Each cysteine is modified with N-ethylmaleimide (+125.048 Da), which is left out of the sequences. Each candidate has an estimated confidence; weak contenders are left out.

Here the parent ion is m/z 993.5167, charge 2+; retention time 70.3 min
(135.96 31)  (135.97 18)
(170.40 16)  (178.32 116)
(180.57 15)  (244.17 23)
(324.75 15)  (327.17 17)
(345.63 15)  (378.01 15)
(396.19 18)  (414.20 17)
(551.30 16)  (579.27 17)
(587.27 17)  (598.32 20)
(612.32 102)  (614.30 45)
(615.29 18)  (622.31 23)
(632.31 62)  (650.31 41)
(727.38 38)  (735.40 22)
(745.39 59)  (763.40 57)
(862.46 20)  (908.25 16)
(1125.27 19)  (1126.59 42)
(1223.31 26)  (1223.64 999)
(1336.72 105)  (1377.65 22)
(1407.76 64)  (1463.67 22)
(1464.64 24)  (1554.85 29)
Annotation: 1223.64 (y13), 1336.72 (y14), 612.32 (y13²⁺), 1407.76 (y15), 632.31 (b7-H2O), 745.39 (b8-H2O), 763.40 (b8), 1126.59 (y12), 650.31 (b7), 735.40 (a8), 414.20 (b5-H2O), 579.27 (b6)
Proposed sequence: SSGSLFALPPSSAAVASPSPR
Chance of being right: 90%
Formula: C87H140N24O29; Mass error: -1.5 ppm; Matched intensity: 71%; Cleavages seen: 4 of 20

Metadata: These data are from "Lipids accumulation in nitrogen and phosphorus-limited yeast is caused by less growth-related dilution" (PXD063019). Species in the dataset: Yarrowia lipolytica and Rhodotorula toruloides. Sample details: strain: IFO0880; material: cells; method: label-free data-dependent acquisition, Orbitrap Fusion Lumos. Cleavage enzyme: trypsin. Peptide fragmentation: HCD.